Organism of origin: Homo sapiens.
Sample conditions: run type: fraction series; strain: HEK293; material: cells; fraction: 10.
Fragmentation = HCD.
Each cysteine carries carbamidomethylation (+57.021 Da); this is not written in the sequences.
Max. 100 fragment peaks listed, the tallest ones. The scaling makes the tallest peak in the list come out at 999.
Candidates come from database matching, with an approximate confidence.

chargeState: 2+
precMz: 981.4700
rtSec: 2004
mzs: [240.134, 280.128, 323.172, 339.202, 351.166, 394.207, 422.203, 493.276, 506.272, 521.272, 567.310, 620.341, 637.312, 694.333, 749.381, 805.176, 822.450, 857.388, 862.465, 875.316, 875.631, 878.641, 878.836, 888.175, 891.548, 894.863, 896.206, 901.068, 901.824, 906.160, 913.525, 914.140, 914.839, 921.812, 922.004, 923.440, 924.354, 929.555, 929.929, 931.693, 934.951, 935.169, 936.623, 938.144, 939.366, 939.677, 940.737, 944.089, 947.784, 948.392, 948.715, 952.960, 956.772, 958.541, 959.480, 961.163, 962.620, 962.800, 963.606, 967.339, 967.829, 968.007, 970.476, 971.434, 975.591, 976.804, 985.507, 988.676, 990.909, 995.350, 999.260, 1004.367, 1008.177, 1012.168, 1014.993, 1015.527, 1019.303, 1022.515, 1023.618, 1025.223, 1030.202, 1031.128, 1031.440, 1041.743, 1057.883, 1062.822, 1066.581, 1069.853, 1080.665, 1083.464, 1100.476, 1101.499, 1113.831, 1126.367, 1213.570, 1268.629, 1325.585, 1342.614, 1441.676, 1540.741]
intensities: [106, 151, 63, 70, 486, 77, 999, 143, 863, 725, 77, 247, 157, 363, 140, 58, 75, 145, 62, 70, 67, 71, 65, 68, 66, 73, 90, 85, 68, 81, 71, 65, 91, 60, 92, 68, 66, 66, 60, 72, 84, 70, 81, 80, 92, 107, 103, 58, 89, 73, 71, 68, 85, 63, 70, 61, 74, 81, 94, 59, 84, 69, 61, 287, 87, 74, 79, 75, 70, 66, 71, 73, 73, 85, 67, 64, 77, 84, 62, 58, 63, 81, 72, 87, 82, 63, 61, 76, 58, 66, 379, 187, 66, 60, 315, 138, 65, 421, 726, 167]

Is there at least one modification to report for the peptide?
Yes. To be listed: cyclisation to pyroglutamate on the N-terminus.

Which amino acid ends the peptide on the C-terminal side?
R, arginine.

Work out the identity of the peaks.
506.272 y4
637.312 y5
694.333 y6
857.388 y7
971.434 y8
1100.476 y9
1213.570 y10
1342.614 y11
1441.676 y12
1540.741 y13
280.128 b3
351.166 b4
422.203 b5
521.272 b6
620.341 b7
749.381 b8
862.465 b9
1083.464 y9-NH3
1325.585 y11-NH3
323.172 a4
394.207 a5
493.276 a6
240.134 int APA
339.202 int PAAV
567.310 int PAAVVE

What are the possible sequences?
(-17.03)-QAPAAVVELENYGMPFSR
How sure: 0.99
Not ruled out: n/a

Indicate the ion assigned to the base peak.
The ion b5 accounts for m/z 422.203: the first 5 residues (QAPAA), charge 1+.

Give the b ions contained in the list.
b3, b4, b5, b6, b7, b8 and b9.

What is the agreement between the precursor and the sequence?
Compared with the calculated m/z (981.4749), the error amounts to -5.0 ppm.